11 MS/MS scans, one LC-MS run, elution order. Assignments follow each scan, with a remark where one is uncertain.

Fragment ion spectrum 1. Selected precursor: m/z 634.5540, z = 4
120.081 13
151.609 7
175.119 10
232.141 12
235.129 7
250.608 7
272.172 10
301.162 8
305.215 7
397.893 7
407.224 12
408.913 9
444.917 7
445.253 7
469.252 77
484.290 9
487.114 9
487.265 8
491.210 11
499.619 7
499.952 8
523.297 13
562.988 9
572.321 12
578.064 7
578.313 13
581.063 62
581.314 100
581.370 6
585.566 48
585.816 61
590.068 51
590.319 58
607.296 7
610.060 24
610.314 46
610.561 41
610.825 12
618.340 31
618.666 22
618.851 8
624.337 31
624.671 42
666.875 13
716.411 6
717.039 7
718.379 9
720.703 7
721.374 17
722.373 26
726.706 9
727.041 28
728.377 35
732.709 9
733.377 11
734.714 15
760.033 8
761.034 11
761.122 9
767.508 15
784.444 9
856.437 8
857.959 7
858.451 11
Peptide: [TMTpro]-DK[TMTpro]DREPFAFSS[Phospho]PAS[Phospho]GR - 75% or [TMTpro]-DK[TMTpro]DREPFAFS[Phospho]SPAS[Phospho]GR - 10% or [TMTpro]-DK[TMTpro]DREPFAFS[Phospho]S[Phospho]PASGR - 5%
Fragment assignments for the first candidate: y1 175.119, y2 232.141, b3^2 484.290, b7^3 499.619, b8^2 784.444, b8^3 523.297, b9^3 572.321, y3-H3PO4 301.162, y5-H3PO4 469.252, y5-H3PO4^2 235.129, b6-NH3^2 666.875, precursor-H3PO4^4 610.060, imm F 120.081, tag ion 305.215, b7^3 isotope 499.952, precursor-H3PO4^4 isotope 610.314, precursor-H3PO4^4 2nd isotope 610.561

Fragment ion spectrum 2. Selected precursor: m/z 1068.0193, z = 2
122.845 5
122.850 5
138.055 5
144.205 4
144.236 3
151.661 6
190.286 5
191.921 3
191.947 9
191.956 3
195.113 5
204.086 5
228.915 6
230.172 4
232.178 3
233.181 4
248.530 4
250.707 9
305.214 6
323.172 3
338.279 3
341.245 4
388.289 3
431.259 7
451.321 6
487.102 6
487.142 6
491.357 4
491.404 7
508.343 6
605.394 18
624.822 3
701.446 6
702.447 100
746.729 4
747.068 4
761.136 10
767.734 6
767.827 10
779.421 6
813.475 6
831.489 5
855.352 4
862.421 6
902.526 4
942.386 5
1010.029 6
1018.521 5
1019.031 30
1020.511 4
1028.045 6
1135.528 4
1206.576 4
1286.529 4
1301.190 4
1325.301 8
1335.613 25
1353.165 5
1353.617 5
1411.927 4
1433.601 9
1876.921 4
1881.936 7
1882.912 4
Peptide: [TMTpro]-GS[Phospho]GESASWSAEPPGK[TMTpro] - 60% or [TMTpro]-GSGES[Phospho]ASWSAEPPGK[TMTpro] - 35%
Fragment assignments for the first candidate: y1 451.321, y2 508.343, y3 605.394, y4 702.447, y5 831.489, y6 902.526, b11 1433.601, y5-H2O 813.475, b2-H3PO4 431.259, b6-H2O 855.352, b7-H3PO4 862.421, b7-H2O 942.386, b9-H3PO4 1135.528, b10-H3PO4 1206.576, b10-H2O 1286.529, b11-H3PO4 1335.613, precursor-H3PO4^2 1019.031, internal PP 195.113, tag ion 305.214

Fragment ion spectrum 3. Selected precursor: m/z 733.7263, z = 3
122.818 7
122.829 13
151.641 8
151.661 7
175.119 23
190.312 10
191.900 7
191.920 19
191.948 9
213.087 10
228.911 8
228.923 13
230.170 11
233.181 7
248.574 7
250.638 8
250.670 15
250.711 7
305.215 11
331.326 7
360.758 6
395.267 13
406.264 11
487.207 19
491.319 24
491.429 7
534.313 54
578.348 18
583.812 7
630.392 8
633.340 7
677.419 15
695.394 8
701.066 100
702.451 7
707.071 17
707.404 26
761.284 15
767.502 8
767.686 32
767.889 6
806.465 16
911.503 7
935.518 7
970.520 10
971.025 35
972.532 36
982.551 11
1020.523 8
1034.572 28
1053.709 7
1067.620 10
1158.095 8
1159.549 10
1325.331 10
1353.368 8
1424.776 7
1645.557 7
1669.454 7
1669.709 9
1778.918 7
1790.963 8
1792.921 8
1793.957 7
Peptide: [TMTpro]-TTAVEIDYDS[Phospho]LK[TMTpro]R - 99%
Mods: a TMTpro tag on the N-terminus, phosphorylation on S10 and a TMTpro tag on K12; Elemental formula: C81[13C]14H158N19[15N]4O33P; Calculated monoisotopic mass: 2198.1481 Da
Fragment assignments: y1 175.119, y3^2 360.758, b1 406.264, b3 578.348, b4 677.419, b5 806.465, b7 1034.572, y4-H3PO4^2 395.267, y6-H3PO4 1067.620, y6-H3PO4^2 534.313, y9-H3PO4 1424.776, precursor-H3PO4^3 701.066, tag ion 305.215

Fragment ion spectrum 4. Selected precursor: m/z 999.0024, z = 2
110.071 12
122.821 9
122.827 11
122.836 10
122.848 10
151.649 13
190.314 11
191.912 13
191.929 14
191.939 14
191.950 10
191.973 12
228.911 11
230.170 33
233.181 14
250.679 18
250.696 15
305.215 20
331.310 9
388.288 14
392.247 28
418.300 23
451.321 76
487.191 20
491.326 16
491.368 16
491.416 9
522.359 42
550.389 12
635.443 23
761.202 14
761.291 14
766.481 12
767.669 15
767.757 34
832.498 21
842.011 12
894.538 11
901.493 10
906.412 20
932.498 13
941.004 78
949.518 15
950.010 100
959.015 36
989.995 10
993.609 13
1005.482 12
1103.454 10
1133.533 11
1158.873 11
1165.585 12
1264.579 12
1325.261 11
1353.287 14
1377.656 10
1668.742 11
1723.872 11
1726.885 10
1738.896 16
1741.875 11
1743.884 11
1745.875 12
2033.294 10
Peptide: [TMTpro]-SSS[Phospho]ENDVQMLAK[TMTpro] - 55% or [TMTpro]-SS[Phospho]SENDVQMLAK[TMTpro] - 40%
Fragment assignments for the first candidate: y1 451.321, y2 522.359, y3 635.443, y4 766.481, y5 894.538, y6 993.609, b1 392.247, b7 1103.454, b6-H3PO4 906.412, b7-H3PO4 1005.482, b8-H3PO4 1133.533, b9-H3PO4 1264.579, b10-H3PO4 1377.656, precursor-H3PO4^2 950.010, precursor-H2O^2 989.995, tag ion 305.215

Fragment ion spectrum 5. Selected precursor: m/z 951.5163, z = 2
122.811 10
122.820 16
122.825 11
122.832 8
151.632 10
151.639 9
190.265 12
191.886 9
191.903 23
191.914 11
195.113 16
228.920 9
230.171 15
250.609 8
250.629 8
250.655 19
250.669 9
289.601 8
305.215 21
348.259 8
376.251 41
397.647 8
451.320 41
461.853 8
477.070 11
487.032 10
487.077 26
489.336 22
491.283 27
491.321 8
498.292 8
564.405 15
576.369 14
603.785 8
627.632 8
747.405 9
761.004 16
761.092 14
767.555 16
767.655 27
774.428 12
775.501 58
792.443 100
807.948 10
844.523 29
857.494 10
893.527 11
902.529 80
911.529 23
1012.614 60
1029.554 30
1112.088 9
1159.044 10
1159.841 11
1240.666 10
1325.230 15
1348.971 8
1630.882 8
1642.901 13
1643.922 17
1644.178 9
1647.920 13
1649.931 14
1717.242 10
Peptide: [TMTpro]-ALSTDPAS[Phospho]PNLK[TMTpro] - 99%
Mods: a TMTpro tag on the N-terminus, phosphorylation on S8 and a TMTpro tag on K12; Elemental formula: C68[13C]14H139N16[15N]4O28P; Calculated monoisotopic mass: 1901.0156 Da; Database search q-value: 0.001
Fragment assignments: y1 451.320, y2 564.405, y4 775.501, b1 376.251, b2 489.336, b3 576.369, b5 792.443, y5-H3PO4 844.523, y7-H3PO4 1012.614, b5-H2O 774.428, b8-H3PO4 1029.554, a1 348.259, precursor-H3PO4^2 902.529, tag ion 305.215

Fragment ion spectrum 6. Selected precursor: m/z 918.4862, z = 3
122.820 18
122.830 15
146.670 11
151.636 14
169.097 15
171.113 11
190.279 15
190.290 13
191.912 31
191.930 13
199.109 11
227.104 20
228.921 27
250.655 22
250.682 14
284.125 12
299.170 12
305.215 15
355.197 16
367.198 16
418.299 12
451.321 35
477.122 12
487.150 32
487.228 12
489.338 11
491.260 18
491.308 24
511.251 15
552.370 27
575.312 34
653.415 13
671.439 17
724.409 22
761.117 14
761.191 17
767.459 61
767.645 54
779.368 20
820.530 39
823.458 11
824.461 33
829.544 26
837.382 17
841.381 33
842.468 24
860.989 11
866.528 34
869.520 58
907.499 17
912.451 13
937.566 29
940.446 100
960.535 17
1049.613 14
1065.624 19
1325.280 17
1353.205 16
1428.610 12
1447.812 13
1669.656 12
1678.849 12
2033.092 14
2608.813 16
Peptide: [TMTpro]-NSS[Phospho]PAVPAPTPEGVQAVNTTK[TMTpro] - 80% or [TMTpro]-NS[Phospho]SPAVPAPTPEGVQAVNTTK[TMTpro] - 15%
Fragment assignments for the first candidate: y1 451.321, y2 552.370, y3 653.415, y4 767.459, y5 866.528, y6 937.566, y7 1065.624, y11 1447.812, y11^2 724.409, y13^2 823.458, y15^2 907.499, b5 841.381, b6 940.446, b3-H3PO4 575.312, b6-H3PO4 842.468, a6 912.451, internal PEG 284.125, internal VQA 299.170, internal PAPT 367.198, internal PEGVQ 511.251, tag ion 305.215

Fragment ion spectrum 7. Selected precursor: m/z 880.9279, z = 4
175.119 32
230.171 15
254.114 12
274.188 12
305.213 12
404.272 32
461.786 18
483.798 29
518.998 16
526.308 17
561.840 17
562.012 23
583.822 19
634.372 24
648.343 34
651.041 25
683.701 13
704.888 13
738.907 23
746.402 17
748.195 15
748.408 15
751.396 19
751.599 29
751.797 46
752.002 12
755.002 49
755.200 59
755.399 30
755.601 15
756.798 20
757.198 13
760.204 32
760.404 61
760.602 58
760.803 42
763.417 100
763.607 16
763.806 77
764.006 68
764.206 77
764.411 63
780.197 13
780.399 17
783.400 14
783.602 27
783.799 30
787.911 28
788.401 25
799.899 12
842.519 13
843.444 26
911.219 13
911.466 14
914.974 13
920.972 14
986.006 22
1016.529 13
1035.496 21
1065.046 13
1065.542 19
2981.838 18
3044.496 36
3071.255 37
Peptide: [TMTpro]-ESLEPSSMEASPEMHPPTRLS[Phospho]PQQAFPR - 80% or [TMTpro]-ESLEPSSMEASPEMHPPT[Phospho]RLSPQQAFPR - 5%
Fragment assignments for the first candidate: y1 175.119, y6 746.402, y7 843.444, b3 634.372, b4 763.417, y13-H3PO4^2 738.907, y17-H3PO4^2 986.006, y19-H3PO4^2 1065.046, b7-H2O 1016.529, tag ion 305.213, y19-H3PO4^2 isotope 1065.542

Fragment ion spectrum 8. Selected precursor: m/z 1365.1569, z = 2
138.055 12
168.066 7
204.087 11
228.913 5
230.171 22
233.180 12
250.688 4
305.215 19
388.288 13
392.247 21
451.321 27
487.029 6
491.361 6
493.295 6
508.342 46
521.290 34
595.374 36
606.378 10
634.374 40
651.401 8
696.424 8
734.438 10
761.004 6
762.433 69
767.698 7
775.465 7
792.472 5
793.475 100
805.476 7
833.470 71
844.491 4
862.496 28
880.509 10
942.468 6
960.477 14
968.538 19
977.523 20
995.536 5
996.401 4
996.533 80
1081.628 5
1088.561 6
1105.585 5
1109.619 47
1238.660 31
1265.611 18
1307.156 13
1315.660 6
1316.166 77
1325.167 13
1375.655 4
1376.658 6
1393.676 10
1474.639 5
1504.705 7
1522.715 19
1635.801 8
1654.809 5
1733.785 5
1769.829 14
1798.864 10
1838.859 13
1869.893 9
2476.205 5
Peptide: [TMTpro]-SELQAYIEQC[Carbamidomethyl]QDS[Phospho]PTSGK[TMTpro] - 99%
Mods: a TMTpro tag on the N-terminus, carbamidomethylation on C10, phosphorylation on S13 and a TMTpro tag on K18; Elemental formula: C100[13C]14H184N25[15N]4O43PS; Calculated monoisotopic mass: 2728.2912 Da; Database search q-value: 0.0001
Fragment assignments: y1 451.321, y2 508.342, y3 595.374, y4 696.424, y5 793.475, y6 960.477, y12 1733.785, b1 392.247, b2 521.290, b3 634.374, b4 762.433, b5 833.470, b6 996.533, b7 1109.619, b8 1238.660, b11 1654.809, b12 1769.829, y5-H2O 775.465, y6-H3PO4 862.496, y6-H2O 942.468, y7-H3PO4 977.523, y8-H3PO4 1105.585, y9-H3PO4 1265.611, y10-H3PO4 1393.676, y11-H3PO4 1522.715, y12-H3PO4 1635.801, y13-H3PO4 1798.864, y14-H3PO4 1869.893, b13-H3PO4 1838.859, a2 493.295, a3 606.378, a4 734.438, a5 805.476, a6 968.538, a7 1081.628, precursor-H3PO4^2 1316.166, tag ion 305.215

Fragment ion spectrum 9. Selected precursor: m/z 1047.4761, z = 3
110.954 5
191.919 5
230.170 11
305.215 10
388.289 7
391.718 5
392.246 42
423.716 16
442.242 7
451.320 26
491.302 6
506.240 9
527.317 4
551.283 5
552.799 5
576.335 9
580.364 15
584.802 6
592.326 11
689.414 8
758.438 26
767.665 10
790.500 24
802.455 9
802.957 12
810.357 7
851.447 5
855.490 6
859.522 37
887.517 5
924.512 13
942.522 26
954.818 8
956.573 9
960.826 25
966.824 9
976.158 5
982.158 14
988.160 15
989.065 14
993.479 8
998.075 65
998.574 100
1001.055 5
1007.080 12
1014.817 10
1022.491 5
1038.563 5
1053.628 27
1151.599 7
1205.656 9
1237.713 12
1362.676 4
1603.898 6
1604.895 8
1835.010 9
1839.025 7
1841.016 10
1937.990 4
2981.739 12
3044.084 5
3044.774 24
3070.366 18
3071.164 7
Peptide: [TMTpro]-SSS[Phospho]C[Carbamidomethyl]GDAELLGQATLPVGS[Phospho]PSRPM[Oxidation]SR - 25% or [TMTpro]-SS[Phospho]SC[Carbamidomethyl]GDAELLGQATLPVGS[Phospho]PSRPM[Oxidation]SR - 20% or [TMTpro]-S[Phospho]SSC[Carbamidomethyl]GDAELLGQATLPVGS[Phospho]PSRPM[Oxidation]SR - 5%
Fragment assignments for the first candidate: y4 506.240, y7^2 423.716, b1 392.246, y4-CH4SO 442.242, y7-CH4SO^2 391.718, y11-H3PO4^2 584.802, precursor-H3PO4^3 1014.817, tag ion 305.215

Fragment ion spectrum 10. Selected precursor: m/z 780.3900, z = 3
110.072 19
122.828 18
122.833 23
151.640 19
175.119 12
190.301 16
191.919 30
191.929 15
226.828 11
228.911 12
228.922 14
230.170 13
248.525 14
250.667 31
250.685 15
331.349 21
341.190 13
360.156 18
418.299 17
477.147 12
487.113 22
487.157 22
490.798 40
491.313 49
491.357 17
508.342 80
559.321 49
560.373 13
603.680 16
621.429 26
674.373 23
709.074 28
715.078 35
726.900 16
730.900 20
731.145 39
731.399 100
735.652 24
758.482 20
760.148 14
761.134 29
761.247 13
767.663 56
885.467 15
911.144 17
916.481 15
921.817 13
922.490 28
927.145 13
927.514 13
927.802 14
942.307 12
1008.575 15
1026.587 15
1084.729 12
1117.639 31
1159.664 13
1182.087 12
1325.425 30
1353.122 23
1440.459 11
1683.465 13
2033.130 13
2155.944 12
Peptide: [TMTpro]-LAAS[Phospho]QTS[Phospho]VPFDHLGK[TMTpro] - 40% or [TMTpro]-LAAS[Phospho]QT[Phospho]SVPFDHLGK[TMTpro] - 35% or [TMTpro]-LAASQT[Phospho]S[Phospho]VPFDHLGK[TMTpro] - 15%
Fragment assignments for the first candidate: y2 508.342, y3 621.429, y4 758.482, y7 1117.639, y7^2 559.321, b1 418.299, b3 560.373, y2-NH3 491.313, internal PFD 360.156, imm H 110.072

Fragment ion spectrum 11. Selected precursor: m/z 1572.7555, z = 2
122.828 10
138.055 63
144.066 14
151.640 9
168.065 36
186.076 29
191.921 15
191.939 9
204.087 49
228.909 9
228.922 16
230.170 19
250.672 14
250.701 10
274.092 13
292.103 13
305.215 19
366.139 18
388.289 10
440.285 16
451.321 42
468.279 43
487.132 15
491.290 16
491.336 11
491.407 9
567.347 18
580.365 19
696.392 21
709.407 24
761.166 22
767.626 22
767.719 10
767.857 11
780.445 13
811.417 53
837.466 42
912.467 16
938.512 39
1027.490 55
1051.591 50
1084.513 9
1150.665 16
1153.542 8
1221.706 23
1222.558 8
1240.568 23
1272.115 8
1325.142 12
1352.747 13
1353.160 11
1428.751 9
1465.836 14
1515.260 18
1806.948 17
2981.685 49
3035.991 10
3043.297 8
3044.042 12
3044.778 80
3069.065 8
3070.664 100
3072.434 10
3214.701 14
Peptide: [TMTpro]-YVEDTDGSS[Phospho]PEDLMAVLTGAEEK[TMTpro] - 65% or [TMTpro]-YVEDTDGS[Phospho]SPEDLMAVLTGAEEK[TMTpro] - 35%
Fragment assignments for the first candidate: y1 451.321, y2 580.365, y3 709.407, y4 780.445, y5 837.466, y6 938.512, y7 1051.591, y8 1150.665, y9 1221.706, y10 1352.747, y11 1465.836, y14 1806.948, b1 468.279, b2 567.347, b3 696.392, b4 811.417, b5 912.467, b6 1027.490, b7 1084.513, b8-H2O 1153.542, b9-H3PO4 1240.568, a1 440.285, tag ion 305.215

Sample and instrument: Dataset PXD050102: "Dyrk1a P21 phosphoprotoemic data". Source organism: Mus musculus. The study characterises knock-in mice carrying a human autism-linked Dyrk1a frameshift mutation (I48K) and tests whether early chronic lithium treatment rescues their phenotypes. Whole-brain phospho-proteomes were compared between wild-type and mutant mice, vehicle- or lithium-treated, at postnatal day 21. Only two fraction runs are deposited, so each run likely holds several conditions. Recorded for this sample: material: whole brain; time: postnatal day 21; extract: phosphopeptide immunoaffinity enrichment. The sample was digested using trypsin. Run on Orbitrap Fusion, fragmented with HCD.